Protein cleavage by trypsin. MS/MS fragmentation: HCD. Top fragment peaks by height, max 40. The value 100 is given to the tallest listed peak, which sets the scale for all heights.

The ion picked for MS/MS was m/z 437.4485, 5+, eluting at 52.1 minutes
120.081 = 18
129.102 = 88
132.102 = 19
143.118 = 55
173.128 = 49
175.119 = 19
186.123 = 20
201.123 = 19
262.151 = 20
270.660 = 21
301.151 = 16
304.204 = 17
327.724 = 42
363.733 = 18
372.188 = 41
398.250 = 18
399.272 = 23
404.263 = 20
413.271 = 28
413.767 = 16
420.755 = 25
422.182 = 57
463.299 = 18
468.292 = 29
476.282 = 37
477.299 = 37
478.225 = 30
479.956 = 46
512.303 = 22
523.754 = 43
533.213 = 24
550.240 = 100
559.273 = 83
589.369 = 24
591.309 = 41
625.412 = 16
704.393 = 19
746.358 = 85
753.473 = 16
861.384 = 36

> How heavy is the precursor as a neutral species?
(m/z − 1.00728) × 5 = 2182.206 Da.

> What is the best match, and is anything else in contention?
1. RAGIKVTVAGLAGKDPVQC[Carbamidomethyl]SR	99%

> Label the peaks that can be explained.
173.128 [internal-VT-28] | 175.119 [y1] | 186.123 [internal-GK] | 201.123 [internal-VT] | 262.151 [y2] | 301.151 [internal-GKD] | 304.204 [b6-18^2+] | 363.733 [b7^2+] | 372.188 [internal-AGKD] | 398.250 [b4] | 404.263 [b8-18^2+] | 413.271 [b8^2+] | 422.182 [y3] | 468.292 [b10-18^2+] | 477.299 [b10^2+] | 479.956 [b15^3+] | 512.303 [b16^3+] | 523.754 [y9^2+] | 533.213 [y4-17] | 550.240 [y4] | 559.273 [y10^2+] | 625.412 [b6] | 746.358 [y6] | 861.384 [y7]

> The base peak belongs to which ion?
m/z 550.240 corresponds to y4, i.e. the last 4 residues (QCSR), charge 1+.